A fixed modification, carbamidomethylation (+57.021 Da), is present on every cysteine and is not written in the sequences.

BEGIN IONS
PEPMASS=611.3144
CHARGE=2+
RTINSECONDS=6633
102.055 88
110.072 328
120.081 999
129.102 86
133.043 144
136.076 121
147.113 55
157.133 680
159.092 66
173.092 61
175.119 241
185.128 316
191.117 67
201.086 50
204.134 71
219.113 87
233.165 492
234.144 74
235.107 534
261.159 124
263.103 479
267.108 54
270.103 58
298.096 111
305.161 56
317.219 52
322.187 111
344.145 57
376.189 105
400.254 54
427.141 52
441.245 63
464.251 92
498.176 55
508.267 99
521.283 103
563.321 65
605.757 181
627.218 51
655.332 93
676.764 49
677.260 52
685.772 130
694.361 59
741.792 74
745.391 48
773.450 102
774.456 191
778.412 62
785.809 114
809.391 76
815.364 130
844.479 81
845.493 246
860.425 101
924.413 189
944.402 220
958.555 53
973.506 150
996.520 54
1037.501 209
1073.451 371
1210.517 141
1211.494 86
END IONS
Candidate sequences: {"AILDDMVM[Oxidation]LGK": "confident"}
Mods: oxidation on M8; Monoisotopic mass: 1220.6145 Da; Share of listed intensity explained: 23%; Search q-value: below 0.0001; Protein match: Long-chain-fatty-acid--CoA ligase 6 (Acsl6, Q91WC3); Neutral mass: 1220.614 Da; Order not shown by the fragments: A1-I2
Peak annotations: 147.11 y1; 204.13 y2; 317.22 y3; 464.25 y4; 563.32 y5; 694.36 y6; 809.39 y7; 924.41 y8; 1037.50 y9; 185.13 b2; 129.10 y1-H2O; 400.25 y4-CH4SO; 745.39 y7-CH4SO; 973.51 y9-CH4SO; 157.13 a2
Likely also present: LFAECHEECFWFR (3+, m/z 610.93): 175.12 y1; 261.16 b2; 322.19 y2; 508.27 y3; 655.33 y4; 815.36 y5; 944.40 y6; 1073.45 y7

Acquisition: The sample originates from Mus musculus. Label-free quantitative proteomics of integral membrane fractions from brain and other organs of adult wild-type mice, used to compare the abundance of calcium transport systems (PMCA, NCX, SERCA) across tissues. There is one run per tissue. Experimental condition: genotype: wild type; material: forebrain; extract: integral membrane fraction (carbonate-extracted); time: adult. Proteins were cut into peptides with trypsin.